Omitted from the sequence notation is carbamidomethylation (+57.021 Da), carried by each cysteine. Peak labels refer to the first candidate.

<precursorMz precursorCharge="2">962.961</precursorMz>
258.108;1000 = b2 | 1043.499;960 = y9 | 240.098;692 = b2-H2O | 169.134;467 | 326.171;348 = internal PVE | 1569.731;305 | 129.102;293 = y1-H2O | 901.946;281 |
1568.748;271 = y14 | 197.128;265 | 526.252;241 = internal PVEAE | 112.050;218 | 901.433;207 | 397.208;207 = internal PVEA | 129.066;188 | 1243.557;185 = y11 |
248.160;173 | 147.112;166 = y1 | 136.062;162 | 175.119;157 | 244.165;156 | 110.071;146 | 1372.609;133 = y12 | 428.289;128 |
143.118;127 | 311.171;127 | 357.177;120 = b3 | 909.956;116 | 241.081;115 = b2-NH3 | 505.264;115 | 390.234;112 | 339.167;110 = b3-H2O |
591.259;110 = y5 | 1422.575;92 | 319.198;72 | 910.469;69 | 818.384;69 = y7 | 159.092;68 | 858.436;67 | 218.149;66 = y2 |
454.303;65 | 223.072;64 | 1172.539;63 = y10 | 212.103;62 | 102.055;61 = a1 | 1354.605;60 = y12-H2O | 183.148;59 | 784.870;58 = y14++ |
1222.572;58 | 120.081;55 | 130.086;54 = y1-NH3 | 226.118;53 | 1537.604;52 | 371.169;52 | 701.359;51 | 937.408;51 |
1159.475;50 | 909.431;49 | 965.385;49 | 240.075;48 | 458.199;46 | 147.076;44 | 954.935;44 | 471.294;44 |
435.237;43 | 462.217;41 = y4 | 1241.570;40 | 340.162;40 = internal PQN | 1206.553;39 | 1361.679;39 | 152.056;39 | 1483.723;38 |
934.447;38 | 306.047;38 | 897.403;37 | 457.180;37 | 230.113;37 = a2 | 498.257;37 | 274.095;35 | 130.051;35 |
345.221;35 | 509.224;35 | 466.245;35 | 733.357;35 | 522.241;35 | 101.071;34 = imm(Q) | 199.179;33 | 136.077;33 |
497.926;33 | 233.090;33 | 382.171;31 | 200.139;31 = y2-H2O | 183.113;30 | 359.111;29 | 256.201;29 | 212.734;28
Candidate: EQVPVEAEPQNIEDEAK, very high, 99%
Modified residues: none | Chemical formula: C81H129N21O33 | Monoisotopic mass: 1923.9062 Da | Matched intensity: 49% | Cleavages seen: 11 of 16

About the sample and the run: The analysed material came from Homo sapiens. Fragmentation technique: HCD.